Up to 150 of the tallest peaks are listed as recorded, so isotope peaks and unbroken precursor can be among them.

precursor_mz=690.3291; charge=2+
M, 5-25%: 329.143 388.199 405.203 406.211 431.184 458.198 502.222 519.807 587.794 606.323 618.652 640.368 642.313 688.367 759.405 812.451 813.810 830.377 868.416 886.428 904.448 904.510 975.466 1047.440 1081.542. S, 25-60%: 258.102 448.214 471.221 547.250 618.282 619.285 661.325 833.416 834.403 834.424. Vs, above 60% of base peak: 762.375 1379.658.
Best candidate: FADAAAATQGAETR, probability 0.90
Mods: none
Calculated monoisotopic mass: 1378.6477 Da
Precursor error: -2.9 ppm
Intensity explained: 49%
Bond coverage: 5 of 13
Peak annotations: 329.143 internal ADAA, 405.203 y3, 458.198 b5-H2O, 547.250 b6, 618.282 b7, 661.325 y6, 762.375 y7, 830.377 b9-NH3, 833.416 y8, 834.424 y8 M+1, 886.428 y9-H2O, 904.448 y9, 975.466 b11, 1379.658 parent

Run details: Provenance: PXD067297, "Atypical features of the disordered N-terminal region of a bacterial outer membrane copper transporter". The sample analysed here came from Caulobacter vibrioides NA1000. Experimental condition: strain: NA1000; medium: PYE. Proteins were subjected to digestion with trypsin. Source instrument: timsTOF Pro.